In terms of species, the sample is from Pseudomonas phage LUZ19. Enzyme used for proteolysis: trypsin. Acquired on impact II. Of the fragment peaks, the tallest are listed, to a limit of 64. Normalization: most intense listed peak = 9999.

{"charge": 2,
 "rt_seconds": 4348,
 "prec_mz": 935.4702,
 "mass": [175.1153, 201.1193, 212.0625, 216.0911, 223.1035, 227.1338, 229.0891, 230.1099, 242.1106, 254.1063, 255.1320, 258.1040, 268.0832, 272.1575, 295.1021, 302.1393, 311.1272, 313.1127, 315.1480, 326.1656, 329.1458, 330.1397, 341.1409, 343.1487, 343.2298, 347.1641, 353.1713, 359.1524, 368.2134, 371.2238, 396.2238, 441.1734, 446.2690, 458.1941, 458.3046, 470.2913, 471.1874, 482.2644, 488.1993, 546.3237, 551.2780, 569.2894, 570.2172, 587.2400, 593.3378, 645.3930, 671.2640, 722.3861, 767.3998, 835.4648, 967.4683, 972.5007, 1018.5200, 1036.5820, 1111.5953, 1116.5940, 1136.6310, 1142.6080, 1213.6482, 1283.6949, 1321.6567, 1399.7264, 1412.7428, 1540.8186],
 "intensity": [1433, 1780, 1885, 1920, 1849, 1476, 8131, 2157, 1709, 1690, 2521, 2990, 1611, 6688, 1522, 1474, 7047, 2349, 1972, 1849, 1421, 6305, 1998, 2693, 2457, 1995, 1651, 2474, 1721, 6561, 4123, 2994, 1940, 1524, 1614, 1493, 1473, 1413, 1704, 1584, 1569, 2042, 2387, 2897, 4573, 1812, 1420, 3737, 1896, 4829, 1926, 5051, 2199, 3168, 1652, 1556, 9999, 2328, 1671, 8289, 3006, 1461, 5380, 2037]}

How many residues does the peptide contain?
16 residues.

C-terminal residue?
R, that is, arginine.

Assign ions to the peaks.
* 212.0625 = b2-NH3
* 229.0891 = b2
* 272.1575 = int. TVA
* 313.1127 = b3-NH3
* 330.1397 = b3
* 359.1524 = int. TQE
* 441.1734 = b4-NH3
* 446.2690 = y4
* 458.1941 = b4
* 570.2172 = b5-NH3
* 587.2400 = b5
* 593.3378 = y5
* 722.3861 = y6
* 835.4648 = y7
* 1136.6310 = y10
* 1283.6949 = y11
* 1412.7428 = y12
* 1540.8186 = y13

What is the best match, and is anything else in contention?
NNTQEFTVTLEFTVAR
Assignment confidence: 0.99